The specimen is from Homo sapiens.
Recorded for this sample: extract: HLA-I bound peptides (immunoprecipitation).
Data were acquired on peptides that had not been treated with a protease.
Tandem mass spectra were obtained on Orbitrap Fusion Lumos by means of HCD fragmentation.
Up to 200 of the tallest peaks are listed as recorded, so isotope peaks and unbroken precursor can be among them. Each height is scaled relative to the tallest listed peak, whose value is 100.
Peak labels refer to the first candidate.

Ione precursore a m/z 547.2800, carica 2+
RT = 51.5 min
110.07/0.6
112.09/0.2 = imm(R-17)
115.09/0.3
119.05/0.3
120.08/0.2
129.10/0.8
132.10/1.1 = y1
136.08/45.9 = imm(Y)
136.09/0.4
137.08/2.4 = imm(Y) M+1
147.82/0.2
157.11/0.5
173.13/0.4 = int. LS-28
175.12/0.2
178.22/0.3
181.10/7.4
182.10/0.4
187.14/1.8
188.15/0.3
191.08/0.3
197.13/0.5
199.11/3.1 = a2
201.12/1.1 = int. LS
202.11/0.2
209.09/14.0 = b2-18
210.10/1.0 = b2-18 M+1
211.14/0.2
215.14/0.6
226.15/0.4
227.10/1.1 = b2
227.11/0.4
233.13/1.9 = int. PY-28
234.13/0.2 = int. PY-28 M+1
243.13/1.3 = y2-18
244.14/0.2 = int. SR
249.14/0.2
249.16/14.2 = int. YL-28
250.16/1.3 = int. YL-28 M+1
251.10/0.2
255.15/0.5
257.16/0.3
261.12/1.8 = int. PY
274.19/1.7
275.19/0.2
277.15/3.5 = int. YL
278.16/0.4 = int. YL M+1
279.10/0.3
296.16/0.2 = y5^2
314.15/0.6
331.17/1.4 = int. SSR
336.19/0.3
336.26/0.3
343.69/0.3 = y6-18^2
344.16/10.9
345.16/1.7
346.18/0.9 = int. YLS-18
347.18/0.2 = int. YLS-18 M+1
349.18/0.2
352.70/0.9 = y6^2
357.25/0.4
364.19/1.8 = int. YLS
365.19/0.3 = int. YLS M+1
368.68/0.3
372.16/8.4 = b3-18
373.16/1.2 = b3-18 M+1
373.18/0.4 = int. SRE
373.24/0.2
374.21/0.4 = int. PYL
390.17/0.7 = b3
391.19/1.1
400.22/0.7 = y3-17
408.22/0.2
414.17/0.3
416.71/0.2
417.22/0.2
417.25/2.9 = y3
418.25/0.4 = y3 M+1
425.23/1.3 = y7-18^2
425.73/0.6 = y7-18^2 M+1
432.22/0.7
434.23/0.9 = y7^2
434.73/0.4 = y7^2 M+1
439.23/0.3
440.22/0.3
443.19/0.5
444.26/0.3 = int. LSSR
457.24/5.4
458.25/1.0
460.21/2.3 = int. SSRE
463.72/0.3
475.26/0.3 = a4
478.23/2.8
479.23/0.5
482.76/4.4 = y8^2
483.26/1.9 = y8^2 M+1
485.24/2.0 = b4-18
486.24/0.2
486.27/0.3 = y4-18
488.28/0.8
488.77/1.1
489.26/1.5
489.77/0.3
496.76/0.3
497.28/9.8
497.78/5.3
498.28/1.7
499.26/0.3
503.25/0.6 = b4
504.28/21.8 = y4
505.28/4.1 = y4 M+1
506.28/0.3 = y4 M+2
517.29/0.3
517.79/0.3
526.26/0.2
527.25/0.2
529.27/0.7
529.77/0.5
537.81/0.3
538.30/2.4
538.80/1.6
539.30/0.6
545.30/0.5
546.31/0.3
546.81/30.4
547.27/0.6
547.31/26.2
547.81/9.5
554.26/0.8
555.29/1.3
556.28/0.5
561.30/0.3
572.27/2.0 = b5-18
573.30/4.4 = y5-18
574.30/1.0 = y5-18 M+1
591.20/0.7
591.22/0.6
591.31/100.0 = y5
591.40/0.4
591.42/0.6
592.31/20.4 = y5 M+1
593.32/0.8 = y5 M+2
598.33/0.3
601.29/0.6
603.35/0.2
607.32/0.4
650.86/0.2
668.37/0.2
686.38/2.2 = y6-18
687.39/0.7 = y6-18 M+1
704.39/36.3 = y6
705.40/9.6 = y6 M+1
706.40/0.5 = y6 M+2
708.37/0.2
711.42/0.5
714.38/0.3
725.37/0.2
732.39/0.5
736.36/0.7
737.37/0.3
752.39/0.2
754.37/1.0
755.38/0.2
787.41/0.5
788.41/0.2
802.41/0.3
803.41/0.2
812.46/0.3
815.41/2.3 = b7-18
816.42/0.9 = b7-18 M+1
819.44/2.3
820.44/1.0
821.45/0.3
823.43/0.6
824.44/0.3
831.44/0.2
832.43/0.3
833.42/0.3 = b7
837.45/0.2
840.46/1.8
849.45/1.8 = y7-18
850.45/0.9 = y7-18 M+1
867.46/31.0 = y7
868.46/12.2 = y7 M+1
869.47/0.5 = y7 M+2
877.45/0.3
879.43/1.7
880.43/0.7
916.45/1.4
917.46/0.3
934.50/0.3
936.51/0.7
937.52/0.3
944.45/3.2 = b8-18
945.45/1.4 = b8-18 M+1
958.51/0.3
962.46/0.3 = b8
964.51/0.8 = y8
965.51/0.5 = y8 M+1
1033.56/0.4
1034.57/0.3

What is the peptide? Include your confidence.
EPYLSSREI
Probability: 0.99